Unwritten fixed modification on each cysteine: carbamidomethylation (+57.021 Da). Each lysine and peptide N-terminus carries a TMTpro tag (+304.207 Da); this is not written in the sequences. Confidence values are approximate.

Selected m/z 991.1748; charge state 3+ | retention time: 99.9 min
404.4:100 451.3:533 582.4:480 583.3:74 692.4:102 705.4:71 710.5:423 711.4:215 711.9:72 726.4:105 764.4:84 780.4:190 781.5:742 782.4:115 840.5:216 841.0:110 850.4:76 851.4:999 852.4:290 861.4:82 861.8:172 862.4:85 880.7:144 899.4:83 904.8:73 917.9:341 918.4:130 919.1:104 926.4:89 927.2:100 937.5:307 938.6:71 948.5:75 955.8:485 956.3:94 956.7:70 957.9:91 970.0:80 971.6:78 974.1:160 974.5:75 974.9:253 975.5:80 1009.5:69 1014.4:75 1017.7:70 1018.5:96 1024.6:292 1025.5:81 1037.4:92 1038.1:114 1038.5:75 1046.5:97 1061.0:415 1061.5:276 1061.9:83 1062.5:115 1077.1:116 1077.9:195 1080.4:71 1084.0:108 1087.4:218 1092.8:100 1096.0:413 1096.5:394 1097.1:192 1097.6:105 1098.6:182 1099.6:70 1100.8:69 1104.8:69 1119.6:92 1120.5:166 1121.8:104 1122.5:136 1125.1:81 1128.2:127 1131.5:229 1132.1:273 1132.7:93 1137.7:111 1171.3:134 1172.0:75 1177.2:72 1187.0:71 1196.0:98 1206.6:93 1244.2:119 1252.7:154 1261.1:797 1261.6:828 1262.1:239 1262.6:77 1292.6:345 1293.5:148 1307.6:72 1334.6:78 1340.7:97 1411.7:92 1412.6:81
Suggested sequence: VSCEAPGDGDPFQGLLSGVAQMK (0.99)
PTMs: only the fixed ones; Molecular formula: C116[13C]14H209N29[15N]4O41S2; Explained intensity: 52%; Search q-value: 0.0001; Protein: EKC/KEOPS complex subunit GON7 (GON7, Q9BXV9); Organism: Homo sapiens; Precursor neutral mass: 2970.503 Da
Fragment ions: {"y1": 451.3, "y2": 582.4, "y3": 710.5, "y4": 781.5, "y5": 880.7, "y6": 937.5, "y7": 1024.6, "y8": 1137.7, "y13++": 840.5, "y15++": 926.4, "y18++": 1061.0, "b1": 404.4, "b4": 780.4, "b5": 851.4, "b6": 948.5, "b8": 1120.5, "b10": 1292.6, "b14++": 861.8, "b15++": 917.9, "b16++": 974.5, "b18++": 1046.5, "b19++": 1096.0, "b20++": 1132.1, "b22++": 1261.6, "y3-H2O": 692.4, "y4-NH3": 764.4, "y8-H2O": 1119.6, "y2 isotope": 583.3, "y3 isotope": 711.4, "y4 isotope": 782.4, "b5 isotope": 852.4, "y6 isotope": 938.6, "y7 isotope": 1025.5, "b10 isotope": 1293.5}

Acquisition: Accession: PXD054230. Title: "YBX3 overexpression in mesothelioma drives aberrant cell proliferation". The sample derives from Homo sapiens. Conditions of this sample: material: cultured cells; mixed conditions: mesothelioma patient-derived cell lines 7T, 8T, 13T and healthy primary control cells. The digesting enzyme was trypsin. Spectra from Orbitrap Fusion Lumos, fragmentation method CID. Fragment tolerance: 0.5 m/z.